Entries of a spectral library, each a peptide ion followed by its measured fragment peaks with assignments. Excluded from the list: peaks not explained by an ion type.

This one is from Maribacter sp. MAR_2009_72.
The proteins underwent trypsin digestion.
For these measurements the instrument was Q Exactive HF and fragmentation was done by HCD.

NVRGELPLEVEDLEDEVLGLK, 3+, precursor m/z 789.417
317.219	32 <y_3>
340.188	24 <internal ELP>
383.714	36 <b_7^2>
430.303	25 <y_4>
504.778	34 <b_9^2>
556.286	19 <b_5>
669.367	70 <b_6>
683.322	16 <internal PLEVED>
879.506	44 <b_8>
902.488	63 <y_8>
1008.549	100 <b_9>
1015.574	22 <y_9>
1130.595	46 <y_10>
1259.641	30 <y_11>
Confidence: 0.99

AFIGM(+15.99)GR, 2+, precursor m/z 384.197
86.097	62 <immonium L/I>
120.081	80 <immonium F>
175.118	7 <y_1>
191.118	100 <a_2>
219.112	34 <b_2>
220.118	4 <b_2 M+1>
232.140	3 <y_2>
275.144	6 <y_5^2>
372.199	39 <y_4-CH4SO>
436.196	68 <y_4>
485.282	54 <y_5-CH4SO>
549.281	42 <y_5>
Confidence: 0.98

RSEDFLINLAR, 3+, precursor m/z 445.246
102.055	10 <immonium E>
120.081	96 <immonium F>
158.092	6 <y_1-NH3>
175.119	43 <y_1>
185.130	5 <internal LA>
200.139	10 <internal IN-CO>
228.134	15 <internal IN>
229.130	5 <y_2-NH3>
246.156	16 <y_2>
359.240	19 <y_3>
456.257	13 <y_4-NH3>
473.284	100 <y_4>
488.209	80 <b_4>
569.343	5 <y_5-NH3>
586.366	61 <y_5>
635.278	74 <b_5>
699.451	6 <y_6>
720.370	28 <a_6>
748.362	60 <b_6>
861.442	5 <b_7>
Confidence: 0.99